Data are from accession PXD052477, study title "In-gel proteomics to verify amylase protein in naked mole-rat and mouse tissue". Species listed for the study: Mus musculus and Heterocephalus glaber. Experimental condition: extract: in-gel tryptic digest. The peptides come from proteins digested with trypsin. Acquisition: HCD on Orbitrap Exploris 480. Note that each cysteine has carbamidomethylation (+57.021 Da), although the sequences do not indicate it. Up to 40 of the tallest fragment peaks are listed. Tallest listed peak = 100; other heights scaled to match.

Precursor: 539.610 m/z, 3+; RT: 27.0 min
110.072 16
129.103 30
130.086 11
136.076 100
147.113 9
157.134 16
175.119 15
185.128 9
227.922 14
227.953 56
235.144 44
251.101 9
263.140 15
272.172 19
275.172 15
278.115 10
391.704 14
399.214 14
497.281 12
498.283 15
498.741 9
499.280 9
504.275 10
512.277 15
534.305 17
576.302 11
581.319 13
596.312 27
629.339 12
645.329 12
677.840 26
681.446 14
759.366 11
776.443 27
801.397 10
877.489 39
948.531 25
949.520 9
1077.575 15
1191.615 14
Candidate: VYYNEATGGKYVPR
Assignment confidence: 0.99
Calculated mass: 1615.7995 Da | Matched intensity: 51% | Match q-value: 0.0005 | Measured neutral mass: 1615.808 Da | Stretches of unproven order: V1-Y2, G8-K10, Y11-V12
Marked peaks:
- imm Y, 136.076
- y1+, 175.119
- a2+, 235.144
- b2+, 263.140
- y2+, 272.172
- internal-YN, 278.115
- y4+, 534.305
- y11++, 596.312
- y12++, 677.840
- y7+, 776.443
- y8+, 877.489
- y9+, 948.531
- y10+, 1077.575
- y11+, 1191.615